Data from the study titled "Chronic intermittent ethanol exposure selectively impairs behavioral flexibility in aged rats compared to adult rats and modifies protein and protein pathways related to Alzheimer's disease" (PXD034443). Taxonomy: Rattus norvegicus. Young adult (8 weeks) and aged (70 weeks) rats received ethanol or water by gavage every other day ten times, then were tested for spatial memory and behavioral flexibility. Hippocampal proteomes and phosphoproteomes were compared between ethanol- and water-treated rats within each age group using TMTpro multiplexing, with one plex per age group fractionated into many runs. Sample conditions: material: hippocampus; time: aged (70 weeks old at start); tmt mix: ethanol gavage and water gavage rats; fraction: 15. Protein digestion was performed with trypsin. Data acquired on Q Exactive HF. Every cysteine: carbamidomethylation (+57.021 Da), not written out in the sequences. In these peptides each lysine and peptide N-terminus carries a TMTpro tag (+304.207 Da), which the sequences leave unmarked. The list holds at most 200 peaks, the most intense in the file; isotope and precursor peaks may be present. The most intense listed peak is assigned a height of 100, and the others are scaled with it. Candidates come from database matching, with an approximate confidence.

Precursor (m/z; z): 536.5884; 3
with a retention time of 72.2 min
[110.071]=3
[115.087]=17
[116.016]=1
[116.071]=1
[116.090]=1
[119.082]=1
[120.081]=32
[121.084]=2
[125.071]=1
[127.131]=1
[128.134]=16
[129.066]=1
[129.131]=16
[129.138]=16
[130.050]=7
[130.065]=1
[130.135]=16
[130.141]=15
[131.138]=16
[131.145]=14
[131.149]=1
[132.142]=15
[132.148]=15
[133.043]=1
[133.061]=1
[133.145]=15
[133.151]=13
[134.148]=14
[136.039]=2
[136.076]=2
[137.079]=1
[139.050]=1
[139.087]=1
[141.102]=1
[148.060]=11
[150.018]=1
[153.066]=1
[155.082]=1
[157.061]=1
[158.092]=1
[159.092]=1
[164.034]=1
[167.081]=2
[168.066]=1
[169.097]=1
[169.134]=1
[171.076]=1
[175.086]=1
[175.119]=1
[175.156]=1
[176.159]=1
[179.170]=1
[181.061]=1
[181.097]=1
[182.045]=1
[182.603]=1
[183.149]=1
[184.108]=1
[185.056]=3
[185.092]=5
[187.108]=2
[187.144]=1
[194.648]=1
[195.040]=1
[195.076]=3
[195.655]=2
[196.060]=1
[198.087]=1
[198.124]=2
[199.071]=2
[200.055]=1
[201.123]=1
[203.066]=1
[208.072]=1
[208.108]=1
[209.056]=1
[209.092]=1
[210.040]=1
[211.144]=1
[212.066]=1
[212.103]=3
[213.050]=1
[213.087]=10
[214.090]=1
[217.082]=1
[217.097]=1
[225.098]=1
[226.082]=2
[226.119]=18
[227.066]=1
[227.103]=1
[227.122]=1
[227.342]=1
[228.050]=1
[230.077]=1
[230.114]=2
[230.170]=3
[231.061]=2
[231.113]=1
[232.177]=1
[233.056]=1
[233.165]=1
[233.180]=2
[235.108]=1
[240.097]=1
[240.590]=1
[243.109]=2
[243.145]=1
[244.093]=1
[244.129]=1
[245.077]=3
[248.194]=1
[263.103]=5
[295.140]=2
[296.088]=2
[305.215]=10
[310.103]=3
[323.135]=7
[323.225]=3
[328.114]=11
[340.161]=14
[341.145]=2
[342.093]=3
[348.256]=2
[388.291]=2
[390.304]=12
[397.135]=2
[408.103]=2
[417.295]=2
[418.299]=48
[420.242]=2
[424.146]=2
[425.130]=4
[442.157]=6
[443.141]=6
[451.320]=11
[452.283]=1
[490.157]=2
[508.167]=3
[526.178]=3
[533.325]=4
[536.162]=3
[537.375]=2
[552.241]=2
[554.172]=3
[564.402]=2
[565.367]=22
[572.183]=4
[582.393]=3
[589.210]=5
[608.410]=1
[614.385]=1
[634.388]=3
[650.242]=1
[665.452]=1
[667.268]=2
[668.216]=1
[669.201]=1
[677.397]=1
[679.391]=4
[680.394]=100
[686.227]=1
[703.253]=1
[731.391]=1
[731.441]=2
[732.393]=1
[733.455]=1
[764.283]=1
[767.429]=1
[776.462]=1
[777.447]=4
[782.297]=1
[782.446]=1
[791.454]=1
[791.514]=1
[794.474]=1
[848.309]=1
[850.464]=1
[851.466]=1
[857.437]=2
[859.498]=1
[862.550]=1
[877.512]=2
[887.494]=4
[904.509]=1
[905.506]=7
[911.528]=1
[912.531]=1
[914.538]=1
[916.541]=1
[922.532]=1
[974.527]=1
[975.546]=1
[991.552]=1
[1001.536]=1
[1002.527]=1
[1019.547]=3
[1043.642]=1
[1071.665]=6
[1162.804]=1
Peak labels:
y1 +E 148.060
y5 589.210
y6 +N 703.253
b1 +I 418.299
b2 +F 565.367
b3 +D 680.394
b4 +P 777.447
b5 +Q 905.506
b6 +N 1019.547
y1-H2O 130.050
y2-H2O 244.093
y2-NH3 245.077
y5-NH3 572.183
y6-NH3 686.227
b5-H2O 887.494
b6-H2O 1001.536
b6-NH3 1002.527
a1 390.304
a5 877.512
a6 991.552
internal-NP-CO 184.108
internal-DP-CO 185.092
internal-PQ-CO 198.124
internal-DD-CO 203.066
internal-NP 212.103
internal-DP 213.087
internal-PQ 226.119
internal-DN 230.077
internal-DD 231.061
internal-FD-CO 235.108
internal-QN 243.109
internal-FD 263.103
internal-PDD 328.114
internal-PQN 340.161
internal-DPQ 341.145
internal-NPDD 442.157
internal-PQNPD 552.241
internal-PQNPDD 667.268
Imm-F 120.081
intact tag 305.215
reporter ion 127.131
reporter ion 128.134
reporter ion 129.131
reporter ion 129.138
reporter ion 130.135
reporter ion 130.141
reporter ion 131.138
reporter ion 131.145
reporter ion 131.149
reporter ion 132.142
reporter ion 132.148
reporter ion 133.145
reporter ion 133.151
reporter ion 134.148
Imm-F isotope 121.084
internal-DP isotope 214.090
internal-PQ isotope 227.122
Sequences that fit:
#1 IFDPQNPDDNE (very high, 99%)
Mods: only the fixed ones
Calculated monoisotopic mass: 1606.7436 Da
Bonds covered: 7 of 10
Protein: Crk-like protein (Crkl, Q5U2U2)
Protein positions: 293-303
Organism: Rattus norvegicus
Neutral mass: 1606.743 Da